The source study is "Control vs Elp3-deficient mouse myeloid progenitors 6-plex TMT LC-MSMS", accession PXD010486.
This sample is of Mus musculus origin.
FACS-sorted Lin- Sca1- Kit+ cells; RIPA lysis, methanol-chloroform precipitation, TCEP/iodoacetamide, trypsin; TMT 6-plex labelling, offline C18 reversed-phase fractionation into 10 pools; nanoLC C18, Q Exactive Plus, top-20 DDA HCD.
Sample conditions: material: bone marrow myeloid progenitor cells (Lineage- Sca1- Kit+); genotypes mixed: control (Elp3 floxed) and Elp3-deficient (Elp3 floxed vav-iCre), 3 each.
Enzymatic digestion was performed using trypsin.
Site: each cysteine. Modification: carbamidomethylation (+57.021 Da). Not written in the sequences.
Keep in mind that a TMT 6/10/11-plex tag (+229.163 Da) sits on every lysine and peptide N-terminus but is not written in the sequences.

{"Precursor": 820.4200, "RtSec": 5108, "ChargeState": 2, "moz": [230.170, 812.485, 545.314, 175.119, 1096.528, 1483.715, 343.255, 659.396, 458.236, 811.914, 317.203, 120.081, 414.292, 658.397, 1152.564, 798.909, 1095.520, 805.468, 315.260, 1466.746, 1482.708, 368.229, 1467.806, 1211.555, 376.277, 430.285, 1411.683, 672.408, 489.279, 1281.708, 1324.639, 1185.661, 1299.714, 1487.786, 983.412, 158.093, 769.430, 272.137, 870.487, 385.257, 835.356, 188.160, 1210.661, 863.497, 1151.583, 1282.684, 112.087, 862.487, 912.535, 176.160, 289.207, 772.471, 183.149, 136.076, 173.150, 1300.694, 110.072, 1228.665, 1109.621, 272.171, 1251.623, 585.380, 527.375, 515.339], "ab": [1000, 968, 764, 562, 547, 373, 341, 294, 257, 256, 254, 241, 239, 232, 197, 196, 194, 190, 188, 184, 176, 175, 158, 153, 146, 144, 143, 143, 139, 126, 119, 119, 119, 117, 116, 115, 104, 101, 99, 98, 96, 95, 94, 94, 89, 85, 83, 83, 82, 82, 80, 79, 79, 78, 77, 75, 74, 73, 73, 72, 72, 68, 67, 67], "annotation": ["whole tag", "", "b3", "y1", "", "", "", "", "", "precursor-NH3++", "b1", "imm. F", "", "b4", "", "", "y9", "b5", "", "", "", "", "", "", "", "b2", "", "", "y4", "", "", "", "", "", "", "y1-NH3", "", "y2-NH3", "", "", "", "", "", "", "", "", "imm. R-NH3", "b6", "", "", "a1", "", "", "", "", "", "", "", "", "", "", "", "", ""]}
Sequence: SLDLFGCEVTNR, 99%
Theoretical neutral mass: 1638.8238 Da; Explained intensity: 37%; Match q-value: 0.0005; Species: Mus musculus; Precursor neutral mass: 1638.825 Da; Order not fixed by the main ion series: C7-E8, V9-N11